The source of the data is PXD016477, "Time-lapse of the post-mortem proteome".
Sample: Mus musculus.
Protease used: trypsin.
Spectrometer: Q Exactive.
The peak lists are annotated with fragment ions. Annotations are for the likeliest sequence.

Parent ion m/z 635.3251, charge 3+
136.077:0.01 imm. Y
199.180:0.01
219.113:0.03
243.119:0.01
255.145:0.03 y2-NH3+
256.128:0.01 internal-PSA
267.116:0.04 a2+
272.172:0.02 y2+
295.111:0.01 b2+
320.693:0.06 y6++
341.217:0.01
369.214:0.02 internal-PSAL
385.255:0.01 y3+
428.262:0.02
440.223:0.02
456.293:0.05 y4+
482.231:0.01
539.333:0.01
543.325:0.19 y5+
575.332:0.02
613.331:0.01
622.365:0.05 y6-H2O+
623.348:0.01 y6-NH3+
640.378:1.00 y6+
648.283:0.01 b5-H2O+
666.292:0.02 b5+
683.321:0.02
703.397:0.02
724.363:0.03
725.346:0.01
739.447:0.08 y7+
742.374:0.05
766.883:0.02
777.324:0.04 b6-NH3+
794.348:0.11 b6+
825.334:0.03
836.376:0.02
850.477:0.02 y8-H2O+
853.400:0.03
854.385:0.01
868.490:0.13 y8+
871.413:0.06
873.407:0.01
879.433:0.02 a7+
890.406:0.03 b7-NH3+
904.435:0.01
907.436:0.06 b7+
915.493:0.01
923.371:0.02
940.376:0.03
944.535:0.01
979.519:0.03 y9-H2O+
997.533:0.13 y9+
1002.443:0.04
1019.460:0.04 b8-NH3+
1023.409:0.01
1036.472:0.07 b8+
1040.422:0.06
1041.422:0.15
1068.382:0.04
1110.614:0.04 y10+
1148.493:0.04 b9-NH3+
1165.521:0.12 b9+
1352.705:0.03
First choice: YMEKNQLEEVPSALPR (99%)
PTMs: none
Theoretical neutral mass: 1902.9509 Da
Precursor error: +1.3 ppm
Bonds covered: 11 of 15
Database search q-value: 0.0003
Protein: Prolargin (Prelp, Q9JK53)
Residues: 152-167
Species: Mus musculus
Order not shown by the fragments: Y1-M2, E3-N5, P15-R16